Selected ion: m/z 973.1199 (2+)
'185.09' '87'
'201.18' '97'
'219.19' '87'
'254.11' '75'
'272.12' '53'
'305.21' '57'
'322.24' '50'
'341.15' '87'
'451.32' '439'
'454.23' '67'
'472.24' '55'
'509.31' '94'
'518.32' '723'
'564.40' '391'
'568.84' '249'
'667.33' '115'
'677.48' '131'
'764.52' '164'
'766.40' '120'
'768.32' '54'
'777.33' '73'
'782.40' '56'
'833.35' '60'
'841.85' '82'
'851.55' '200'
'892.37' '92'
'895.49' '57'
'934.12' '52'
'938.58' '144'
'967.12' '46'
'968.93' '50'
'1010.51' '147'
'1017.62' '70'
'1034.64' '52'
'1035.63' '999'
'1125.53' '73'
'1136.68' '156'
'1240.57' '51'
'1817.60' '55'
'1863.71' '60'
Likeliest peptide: [iTRAQ8plex]-YPK[iTRAQ8plex]PSSLIK[iTRAQ8plex] (prob. 99%)
Mods: an iTRAQ 8-plex tag on the N-terminus, an iTRAQ 8-plex tag on K3 and an iTRAQ 8-plex tag on K9
Molecular formula: C70[13C]21H153N20[15N]3O22
Calculated monoisotopic mass: 1944.2176 Da
Bond coverage: 5 of 8
Observed mass: 1944.225 Da
Stretches of unproven order: Y1-P4
Peak identities: 451.32 y1+ | 564.40 y2+ | 677.48 y3+ | 764.52 y4+ | 851.55 y5+ | 254.11 internal-PSS-H2O | 272.12 internal-PSS | 305.21 cleaved tag

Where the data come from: Taxonomy: Phaeodactylum tricornutum. Recorded for this sample: material: cells; fraction: fraction 2. Measurements were performed with LTQ Orbitrap Velos as the instrument.